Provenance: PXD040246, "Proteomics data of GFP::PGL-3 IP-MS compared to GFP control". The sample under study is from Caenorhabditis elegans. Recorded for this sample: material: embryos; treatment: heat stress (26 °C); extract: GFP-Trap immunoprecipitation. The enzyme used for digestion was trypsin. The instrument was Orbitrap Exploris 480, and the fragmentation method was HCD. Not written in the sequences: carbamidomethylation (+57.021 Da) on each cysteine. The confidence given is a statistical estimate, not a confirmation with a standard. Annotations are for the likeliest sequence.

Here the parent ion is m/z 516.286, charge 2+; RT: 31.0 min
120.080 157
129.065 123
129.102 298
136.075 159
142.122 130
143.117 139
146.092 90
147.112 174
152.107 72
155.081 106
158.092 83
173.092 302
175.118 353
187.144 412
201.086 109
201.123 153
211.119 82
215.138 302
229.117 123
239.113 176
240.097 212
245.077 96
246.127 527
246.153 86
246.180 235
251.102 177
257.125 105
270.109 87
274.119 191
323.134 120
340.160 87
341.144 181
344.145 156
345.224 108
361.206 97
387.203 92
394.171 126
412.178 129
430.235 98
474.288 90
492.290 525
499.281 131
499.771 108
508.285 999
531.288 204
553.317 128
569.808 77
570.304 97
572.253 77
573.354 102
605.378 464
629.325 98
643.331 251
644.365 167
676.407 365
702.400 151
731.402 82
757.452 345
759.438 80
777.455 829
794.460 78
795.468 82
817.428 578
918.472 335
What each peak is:
* 147.112 = y_1 +K
* 246.180 = y_2 +V
* 361.206 = y_3 +D
* 474.288 = y_4 +I
* 573.354 = y_5 +V
* 702.400 = y_6 +E
* 817.428 = y_7 +D
* 918.472 = y_8 +T
* 215.138 = b_2 +LT
* 129.102 = y_1-H2O
* 187.144 = a_2
Proposed sequence: LTDEVIDVK [secure]
Modified residues: none; Formula: C45H78N10O17; Theoretical neutral mass: 1030.5546 Da; Explained intensity: 22%; Source protein: Molybdopterin synthase catalytic subunit (nmrk-1, P91500); Measured neutral mass: 1030.557 Da; Order taken from the database: none